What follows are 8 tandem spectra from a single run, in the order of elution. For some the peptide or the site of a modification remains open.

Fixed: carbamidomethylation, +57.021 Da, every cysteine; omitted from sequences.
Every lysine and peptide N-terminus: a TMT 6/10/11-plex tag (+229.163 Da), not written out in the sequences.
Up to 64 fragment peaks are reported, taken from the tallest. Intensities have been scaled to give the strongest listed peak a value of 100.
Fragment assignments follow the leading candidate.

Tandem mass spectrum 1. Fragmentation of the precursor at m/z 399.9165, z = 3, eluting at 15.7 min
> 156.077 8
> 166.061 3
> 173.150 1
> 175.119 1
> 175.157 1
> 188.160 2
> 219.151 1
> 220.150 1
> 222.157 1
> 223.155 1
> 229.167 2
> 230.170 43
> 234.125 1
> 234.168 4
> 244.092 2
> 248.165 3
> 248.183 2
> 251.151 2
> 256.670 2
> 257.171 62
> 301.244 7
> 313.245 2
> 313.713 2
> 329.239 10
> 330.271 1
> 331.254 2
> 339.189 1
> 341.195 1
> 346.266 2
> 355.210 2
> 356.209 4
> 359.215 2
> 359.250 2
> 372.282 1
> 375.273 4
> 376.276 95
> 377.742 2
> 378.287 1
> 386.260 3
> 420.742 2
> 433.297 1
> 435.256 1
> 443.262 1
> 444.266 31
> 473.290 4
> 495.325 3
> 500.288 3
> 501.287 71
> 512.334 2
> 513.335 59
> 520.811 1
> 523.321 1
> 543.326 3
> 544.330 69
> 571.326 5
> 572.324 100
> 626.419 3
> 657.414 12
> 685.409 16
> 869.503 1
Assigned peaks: y1 at 376.28 | y2 at 513.34 | y2 2+ at 257.17 | y6 at 869.50 | y6 2+ at 435.26 | b1 at 329.24 | b5 at 685.41 | y1-NH3 at 359.25 | y2-H2O at 495.33 | a1 at 301.24 | a5 at 657.41 | whole tag at 230.17
Proposed peptides:
* VVDAAHK [very low, 20%]
* VVAADHK [very low, 5%]
The evidence is split between these peptides.

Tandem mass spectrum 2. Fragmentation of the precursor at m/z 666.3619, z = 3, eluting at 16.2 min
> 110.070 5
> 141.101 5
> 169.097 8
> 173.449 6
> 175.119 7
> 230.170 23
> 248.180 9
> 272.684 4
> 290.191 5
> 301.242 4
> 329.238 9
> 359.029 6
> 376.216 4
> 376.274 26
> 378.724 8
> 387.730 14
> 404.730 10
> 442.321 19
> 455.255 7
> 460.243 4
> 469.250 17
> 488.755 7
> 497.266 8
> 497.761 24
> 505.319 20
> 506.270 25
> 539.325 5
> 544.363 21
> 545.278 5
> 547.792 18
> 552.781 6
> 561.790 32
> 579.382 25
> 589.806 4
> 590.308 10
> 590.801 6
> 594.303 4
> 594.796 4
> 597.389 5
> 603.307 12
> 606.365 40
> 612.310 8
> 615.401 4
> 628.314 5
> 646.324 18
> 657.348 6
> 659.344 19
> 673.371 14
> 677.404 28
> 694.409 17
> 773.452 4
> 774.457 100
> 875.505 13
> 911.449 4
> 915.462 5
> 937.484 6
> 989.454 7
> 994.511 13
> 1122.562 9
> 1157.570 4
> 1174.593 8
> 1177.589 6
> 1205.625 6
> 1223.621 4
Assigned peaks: -
Proposed peptides: not identified

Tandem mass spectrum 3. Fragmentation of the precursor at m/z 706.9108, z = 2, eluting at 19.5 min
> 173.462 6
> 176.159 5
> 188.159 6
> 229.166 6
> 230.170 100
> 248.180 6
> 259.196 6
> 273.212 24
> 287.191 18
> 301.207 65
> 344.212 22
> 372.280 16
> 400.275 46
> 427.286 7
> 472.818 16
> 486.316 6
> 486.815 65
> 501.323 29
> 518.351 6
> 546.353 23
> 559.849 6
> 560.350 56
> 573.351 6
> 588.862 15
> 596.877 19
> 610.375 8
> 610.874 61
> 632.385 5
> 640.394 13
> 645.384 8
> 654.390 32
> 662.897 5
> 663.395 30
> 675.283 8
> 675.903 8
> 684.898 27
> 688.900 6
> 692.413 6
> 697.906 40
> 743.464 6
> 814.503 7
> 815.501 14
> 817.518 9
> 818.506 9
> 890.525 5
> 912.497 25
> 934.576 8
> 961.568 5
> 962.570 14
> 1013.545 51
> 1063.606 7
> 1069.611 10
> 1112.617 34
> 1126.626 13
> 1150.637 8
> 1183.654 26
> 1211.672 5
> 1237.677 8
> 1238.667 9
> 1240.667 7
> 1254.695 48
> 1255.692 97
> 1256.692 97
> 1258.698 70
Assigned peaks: -
Proposed peptides: unidentified

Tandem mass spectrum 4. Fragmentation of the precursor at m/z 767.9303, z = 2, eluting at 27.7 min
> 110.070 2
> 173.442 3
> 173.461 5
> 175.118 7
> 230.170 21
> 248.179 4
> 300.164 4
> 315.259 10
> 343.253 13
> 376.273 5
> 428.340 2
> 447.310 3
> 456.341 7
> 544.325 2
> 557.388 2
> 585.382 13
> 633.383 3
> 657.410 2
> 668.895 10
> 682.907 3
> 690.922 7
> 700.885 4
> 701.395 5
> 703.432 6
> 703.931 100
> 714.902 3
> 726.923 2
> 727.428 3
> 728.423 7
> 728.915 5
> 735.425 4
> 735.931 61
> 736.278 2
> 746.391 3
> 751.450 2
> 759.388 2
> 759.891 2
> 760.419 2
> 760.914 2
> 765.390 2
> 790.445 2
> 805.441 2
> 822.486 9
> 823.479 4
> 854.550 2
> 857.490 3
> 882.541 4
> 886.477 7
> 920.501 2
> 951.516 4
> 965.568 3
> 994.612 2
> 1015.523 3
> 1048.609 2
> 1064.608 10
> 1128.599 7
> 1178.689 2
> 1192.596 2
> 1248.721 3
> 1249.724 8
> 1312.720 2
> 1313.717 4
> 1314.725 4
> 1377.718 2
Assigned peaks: -
Proposed peptides: unknown

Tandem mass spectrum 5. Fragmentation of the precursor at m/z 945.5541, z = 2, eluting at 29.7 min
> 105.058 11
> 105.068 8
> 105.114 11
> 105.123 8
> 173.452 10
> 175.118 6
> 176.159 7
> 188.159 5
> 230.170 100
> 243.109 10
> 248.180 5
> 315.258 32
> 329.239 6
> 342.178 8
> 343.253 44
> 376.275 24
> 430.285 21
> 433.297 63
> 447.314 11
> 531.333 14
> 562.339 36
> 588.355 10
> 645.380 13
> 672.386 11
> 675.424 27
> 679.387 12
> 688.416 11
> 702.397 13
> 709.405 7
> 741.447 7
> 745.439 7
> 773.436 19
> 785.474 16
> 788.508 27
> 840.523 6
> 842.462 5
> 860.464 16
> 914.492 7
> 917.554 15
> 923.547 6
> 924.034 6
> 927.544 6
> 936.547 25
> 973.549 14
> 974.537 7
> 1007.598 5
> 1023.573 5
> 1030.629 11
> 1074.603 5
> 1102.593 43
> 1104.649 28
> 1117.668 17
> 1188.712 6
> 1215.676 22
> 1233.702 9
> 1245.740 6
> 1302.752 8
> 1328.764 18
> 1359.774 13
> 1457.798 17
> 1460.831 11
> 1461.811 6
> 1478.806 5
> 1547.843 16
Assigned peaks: -
Proposed peptides: no confident match

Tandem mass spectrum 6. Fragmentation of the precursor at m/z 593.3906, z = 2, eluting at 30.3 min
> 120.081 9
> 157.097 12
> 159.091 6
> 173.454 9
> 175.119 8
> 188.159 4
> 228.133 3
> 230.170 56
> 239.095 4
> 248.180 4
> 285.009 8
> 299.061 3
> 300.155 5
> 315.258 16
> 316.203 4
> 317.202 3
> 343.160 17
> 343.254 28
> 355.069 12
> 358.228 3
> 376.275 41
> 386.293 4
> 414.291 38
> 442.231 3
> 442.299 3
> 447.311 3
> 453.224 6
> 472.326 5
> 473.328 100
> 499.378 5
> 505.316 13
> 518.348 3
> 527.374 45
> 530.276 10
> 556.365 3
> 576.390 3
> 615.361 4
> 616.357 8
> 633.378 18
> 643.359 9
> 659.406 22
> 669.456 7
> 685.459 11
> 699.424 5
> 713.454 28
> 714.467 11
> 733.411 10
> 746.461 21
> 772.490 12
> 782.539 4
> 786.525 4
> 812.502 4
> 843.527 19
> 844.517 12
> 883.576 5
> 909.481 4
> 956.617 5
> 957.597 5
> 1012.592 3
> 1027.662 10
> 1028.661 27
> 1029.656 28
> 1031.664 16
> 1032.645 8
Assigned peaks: -
Proposed peptides: no confident match

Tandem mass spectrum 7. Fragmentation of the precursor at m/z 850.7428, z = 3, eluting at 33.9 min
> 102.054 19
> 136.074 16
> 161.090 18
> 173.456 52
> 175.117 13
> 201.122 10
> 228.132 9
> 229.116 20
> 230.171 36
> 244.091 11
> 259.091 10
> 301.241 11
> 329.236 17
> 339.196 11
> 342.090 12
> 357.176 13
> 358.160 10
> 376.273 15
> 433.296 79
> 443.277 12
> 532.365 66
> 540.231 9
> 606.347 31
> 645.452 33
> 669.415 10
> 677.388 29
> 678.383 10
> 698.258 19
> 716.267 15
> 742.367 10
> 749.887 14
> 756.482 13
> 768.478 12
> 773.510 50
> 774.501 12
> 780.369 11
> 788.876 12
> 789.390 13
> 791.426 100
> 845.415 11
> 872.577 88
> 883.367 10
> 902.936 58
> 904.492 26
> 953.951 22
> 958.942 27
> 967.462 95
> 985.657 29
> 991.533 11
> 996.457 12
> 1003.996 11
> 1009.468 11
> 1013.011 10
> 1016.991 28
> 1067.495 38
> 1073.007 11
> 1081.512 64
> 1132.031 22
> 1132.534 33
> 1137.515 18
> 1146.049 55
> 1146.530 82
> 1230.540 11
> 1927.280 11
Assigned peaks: -
Proposed peptides: no confident match

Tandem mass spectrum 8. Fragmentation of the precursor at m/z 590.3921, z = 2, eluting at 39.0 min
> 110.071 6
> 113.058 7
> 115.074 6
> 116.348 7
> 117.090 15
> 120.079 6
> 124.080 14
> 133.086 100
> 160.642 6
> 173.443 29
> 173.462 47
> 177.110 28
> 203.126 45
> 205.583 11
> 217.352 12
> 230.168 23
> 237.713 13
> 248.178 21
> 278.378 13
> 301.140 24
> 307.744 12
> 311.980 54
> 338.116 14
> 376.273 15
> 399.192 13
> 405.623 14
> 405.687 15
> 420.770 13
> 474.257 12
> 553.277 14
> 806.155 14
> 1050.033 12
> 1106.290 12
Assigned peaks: -
Proposed peptides: none found

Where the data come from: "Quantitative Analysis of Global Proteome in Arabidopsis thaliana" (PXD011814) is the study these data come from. Derived from Arabidopsis thaliana. Sample details: material: seedling. The digest was prepared with trypsin. Fragmentation was carried out by HCD, with Q Exactive as the instrument.